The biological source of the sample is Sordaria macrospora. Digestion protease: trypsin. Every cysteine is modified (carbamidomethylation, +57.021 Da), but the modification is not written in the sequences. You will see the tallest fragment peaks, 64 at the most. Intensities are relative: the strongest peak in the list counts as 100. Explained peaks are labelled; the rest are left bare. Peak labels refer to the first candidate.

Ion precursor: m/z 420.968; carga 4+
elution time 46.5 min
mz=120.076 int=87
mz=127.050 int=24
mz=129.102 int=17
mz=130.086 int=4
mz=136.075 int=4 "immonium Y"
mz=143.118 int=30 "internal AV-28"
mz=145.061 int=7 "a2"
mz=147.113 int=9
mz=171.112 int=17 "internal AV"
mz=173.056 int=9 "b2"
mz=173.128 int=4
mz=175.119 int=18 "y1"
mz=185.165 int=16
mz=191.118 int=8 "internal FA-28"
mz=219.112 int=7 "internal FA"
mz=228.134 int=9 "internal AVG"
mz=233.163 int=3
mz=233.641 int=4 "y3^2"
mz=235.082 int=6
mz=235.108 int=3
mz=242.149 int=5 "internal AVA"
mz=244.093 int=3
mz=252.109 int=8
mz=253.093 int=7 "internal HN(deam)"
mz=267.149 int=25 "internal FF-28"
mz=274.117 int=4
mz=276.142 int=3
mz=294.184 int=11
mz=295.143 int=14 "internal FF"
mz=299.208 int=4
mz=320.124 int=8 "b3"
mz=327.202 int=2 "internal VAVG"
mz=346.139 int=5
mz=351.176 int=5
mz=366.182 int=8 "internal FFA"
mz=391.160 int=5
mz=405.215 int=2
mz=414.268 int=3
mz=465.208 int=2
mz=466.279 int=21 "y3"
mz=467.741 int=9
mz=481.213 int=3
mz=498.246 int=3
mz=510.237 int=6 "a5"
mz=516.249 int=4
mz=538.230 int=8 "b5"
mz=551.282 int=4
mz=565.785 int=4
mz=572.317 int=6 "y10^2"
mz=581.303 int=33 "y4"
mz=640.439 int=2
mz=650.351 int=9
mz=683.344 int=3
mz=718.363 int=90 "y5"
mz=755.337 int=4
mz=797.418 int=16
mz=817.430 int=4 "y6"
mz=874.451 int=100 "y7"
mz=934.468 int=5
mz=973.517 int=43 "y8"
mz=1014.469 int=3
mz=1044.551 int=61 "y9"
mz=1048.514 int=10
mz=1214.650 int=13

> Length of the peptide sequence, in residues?
Length: 15 residues.

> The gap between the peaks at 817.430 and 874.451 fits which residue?
Between the peaks lies a gap of 57.021, matching glycine (G), for which the residue mass is 57.021.

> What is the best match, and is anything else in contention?
GDFFAVAVGVHN(deam)YKR 0.99

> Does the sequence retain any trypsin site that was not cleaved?
1 found, after K14.

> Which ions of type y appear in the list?
y1, y3, y4, y5, y6, y7, y8, y9 and y10.